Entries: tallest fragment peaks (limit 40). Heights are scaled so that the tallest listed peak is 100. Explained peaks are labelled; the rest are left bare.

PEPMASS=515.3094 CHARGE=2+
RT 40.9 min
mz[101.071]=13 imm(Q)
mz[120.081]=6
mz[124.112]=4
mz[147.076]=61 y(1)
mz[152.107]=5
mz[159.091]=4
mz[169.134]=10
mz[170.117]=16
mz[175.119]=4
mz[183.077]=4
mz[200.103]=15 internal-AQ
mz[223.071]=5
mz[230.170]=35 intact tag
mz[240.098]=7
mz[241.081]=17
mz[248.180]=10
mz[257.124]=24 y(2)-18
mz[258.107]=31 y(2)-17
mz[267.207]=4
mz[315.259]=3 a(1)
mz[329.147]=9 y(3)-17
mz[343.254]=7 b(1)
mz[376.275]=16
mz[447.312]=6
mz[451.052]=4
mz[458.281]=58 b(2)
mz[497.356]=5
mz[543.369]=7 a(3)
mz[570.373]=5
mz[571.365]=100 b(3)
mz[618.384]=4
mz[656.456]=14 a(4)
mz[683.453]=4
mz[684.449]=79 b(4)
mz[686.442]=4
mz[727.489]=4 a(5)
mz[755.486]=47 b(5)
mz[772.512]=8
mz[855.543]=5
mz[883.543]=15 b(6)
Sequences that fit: {"(tmt)-LDLIAQQ": "firm, 98%"}
Calculated mass: 1028.6069 Da
Mass error: -2.6 ppm
Intensity explained: 77%
Bonds covered: 6 of 6
Cleavage: one end was not made by the enzyme
Stretches of unproven order: none

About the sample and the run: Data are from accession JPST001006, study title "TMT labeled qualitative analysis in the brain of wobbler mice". Taxonomy: Mus musculus. The sample: material: brain; tmt mix: wobbler and wild type; fraction: 12. Protein cleavage by trypsin. The mass spectrometer was Q Exactive.